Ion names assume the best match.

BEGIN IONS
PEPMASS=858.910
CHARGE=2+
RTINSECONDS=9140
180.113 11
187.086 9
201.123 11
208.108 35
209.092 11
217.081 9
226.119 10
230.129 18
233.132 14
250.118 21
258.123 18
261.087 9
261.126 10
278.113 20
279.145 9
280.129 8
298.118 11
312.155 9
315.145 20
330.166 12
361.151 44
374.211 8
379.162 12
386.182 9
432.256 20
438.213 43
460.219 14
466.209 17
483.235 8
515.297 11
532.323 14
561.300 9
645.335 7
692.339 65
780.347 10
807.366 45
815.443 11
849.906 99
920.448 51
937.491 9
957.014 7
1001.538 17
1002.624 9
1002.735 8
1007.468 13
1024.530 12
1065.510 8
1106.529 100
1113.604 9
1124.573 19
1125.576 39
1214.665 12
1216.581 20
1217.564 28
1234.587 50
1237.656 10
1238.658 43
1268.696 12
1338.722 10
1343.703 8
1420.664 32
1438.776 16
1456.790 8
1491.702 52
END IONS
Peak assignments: y4 at 432.256 | y5 at 561.300 | y6 at 692.339 | y7 at 807.366 | y8 at 920.448 | y9 at 1106.529 | y10 at 1234.587 | y11 at 1420.664 | y12 at 1491.702 | b2 at 226.119 | b4 at 483.235 | y10-H2O at 1216.581 | y10-NH3 at 1217.564 | b2-H2O at 208.108 | b2-NH3 at 209.092 | b3-H2O at 279.145 | b3-NH3 at 280.129 | b4-NH3 at 466.209 | b6-NH3 at 780.347 | b8-H2O at 1007.468 | precursor-H2O++ at 849.906 | int(ES) at 217.081 | int(AW-CO) at 230.129 | int(AW) at 258.123 | int(WQ) at 315.145 | int(AWQ) at 386.182
Best match: QPAWQWLDMESAVR
Chance of being right: 99%
Alternative assignments: -
PTMs: none
Formula: C77H113N21O22S
Calculated monoisotopic mass: 1715.8090 Da
Intensity explained: 58%
Protein match: Probable phosphoketolase (CT1524, Q8KCA0)
Observed mass: 1715.805 Da
Order not shown by the fragments: Q1-P2, S11-R14
Apparently also in the isolation window: NYTVITSEQFPFIR (2+), giving b2 at 278.113 | b3 at 379.162 | y4 at 532.323 | y9 at 1124.573 | y10 at 1237.656

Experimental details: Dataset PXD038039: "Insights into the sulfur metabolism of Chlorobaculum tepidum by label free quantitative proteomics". The sample material stems from Chlorobaculum tepidum TLS. The sample: material: whole cell lysate; time: 20 hours post incubation. The sample was digested using trypsin. Fragmentation mode: HCD.